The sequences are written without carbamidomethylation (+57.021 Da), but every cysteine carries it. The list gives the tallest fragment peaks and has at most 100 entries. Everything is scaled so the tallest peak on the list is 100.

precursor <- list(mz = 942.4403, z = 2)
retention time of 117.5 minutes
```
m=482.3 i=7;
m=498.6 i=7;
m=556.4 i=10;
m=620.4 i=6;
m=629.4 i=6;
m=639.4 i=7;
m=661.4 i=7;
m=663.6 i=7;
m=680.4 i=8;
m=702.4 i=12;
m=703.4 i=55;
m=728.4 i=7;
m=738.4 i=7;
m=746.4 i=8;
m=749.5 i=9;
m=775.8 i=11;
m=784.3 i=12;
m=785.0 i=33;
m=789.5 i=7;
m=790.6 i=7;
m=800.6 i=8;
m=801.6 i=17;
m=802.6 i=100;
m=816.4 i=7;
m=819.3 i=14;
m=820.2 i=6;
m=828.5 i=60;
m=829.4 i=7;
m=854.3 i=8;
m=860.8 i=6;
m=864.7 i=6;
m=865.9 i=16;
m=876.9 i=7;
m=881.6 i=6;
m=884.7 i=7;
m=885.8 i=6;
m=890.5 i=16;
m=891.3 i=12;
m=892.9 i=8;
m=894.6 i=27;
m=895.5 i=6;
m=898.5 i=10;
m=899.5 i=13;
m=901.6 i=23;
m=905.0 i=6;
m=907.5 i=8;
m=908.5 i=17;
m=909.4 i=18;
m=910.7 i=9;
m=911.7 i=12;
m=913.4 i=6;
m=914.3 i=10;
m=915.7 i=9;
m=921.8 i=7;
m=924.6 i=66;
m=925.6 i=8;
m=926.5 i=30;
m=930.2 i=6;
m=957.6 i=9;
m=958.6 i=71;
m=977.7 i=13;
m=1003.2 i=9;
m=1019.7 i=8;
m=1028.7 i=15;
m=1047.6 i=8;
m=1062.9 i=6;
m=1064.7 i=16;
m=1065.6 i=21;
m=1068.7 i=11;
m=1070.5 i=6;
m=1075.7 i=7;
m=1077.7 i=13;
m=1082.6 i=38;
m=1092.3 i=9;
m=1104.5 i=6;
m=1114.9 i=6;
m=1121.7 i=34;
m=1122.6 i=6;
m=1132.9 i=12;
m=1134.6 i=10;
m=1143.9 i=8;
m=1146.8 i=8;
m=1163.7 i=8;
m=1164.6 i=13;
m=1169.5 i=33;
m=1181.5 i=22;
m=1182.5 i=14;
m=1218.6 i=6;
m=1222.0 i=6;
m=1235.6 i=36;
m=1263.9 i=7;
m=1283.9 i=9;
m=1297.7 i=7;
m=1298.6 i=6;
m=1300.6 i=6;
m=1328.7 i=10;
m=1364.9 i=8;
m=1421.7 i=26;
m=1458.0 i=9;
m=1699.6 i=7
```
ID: DLSFGENYGVVM[Oxidation]EELR[Label:13C(6)15N(4)], 99%
PTMs: oxidation on M12 and a heavy SILAC label on R16 | Calculated mass: 1882.8646 Da | Mass error: +0.7 ppm | Bond coverage: 11 of 15 | Protein's organism: Staphylococcus aureus | Precursor neutral mass: 1882.866 Da
Interpreted peaks: 802.6 is y6+ | 958.6 is y8+ | 828.5 is y14++ | 703.4 is y5+ | 1082.6 is b10+ | 1235.6 is y10+ | 1121.7 is y9+ | 785.0 is y13++ | 926.5 is b8+ | 1421.7 is y12+ | 901.6 is y7+ | 1181.5 is b11+ | 1065.6 is b10-NH3+ | 909.4 is b8-NH3+ | 908.5 is b8-H2O+ | 1064.7 is b10-H2O+ | 1182.5 is b11+ iso1 | 1164.6 is b11-NH3+ | 556.4 is y4+ | 898.5 is a8+ | 1328.7 is b12+ | 746.4 is b7-NH3+ | 1163.7 is b11-H2O+ | 1364.9 is y11+ | 1122.6 is y9+ iso1 | 1218.6 is y10-NH3+

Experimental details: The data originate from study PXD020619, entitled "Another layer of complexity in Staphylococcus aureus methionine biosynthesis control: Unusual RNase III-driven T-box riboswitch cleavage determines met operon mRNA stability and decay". Source organism: Staphylococcus aureus subsp. aureus str. Newman. Digestion of the proteins employed trypsin. These are CID spectra. Expect fragment mass errors of up to 0.5 m/z.